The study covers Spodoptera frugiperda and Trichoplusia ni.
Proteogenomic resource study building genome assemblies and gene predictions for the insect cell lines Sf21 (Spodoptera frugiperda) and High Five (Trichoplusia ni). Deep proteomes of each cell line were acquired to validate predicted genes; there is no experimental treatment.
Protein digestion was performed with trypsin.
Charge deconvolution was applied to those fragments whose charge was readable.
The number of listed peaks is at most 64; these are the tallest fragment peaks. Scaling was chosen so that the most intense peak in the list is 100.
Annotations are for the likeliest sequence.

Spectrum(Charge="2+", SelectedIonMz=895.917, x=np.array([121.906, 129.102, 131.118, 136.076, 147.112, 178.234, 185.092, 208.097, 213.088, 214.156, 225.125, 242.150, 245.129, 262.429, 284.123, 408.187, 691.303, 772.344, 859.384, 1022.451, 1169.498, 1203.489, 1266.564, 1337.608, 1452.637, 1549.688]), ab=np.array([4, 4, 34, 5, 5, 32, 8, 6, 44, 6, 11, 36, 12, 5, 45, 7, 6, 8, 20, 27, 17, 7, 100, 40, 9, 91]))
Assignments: y1-H2O (129.102); Imm-Y (136.076); y1 (147.112); int(PD-CO) (185.092); int(PD) (213.088); a2 (214.156); b2-NH3 (225.125); b2 (242.150); int(PF) (245.129); int(PDA) (284.123); y6 (772.344); y7 (859.384); y8 (1022.451); y9 (1169.498); y10 (1266.564); y11 (1337.608); y12 (1452.637); y13 (1549.688)
Top candidate: LQPDAPFYSFYDAEK 0.99
Mods: none; Matched intensity: 83%; Cleavages seen: 9 of 14; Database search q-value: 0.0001; Neutral mass: 1789.819 Da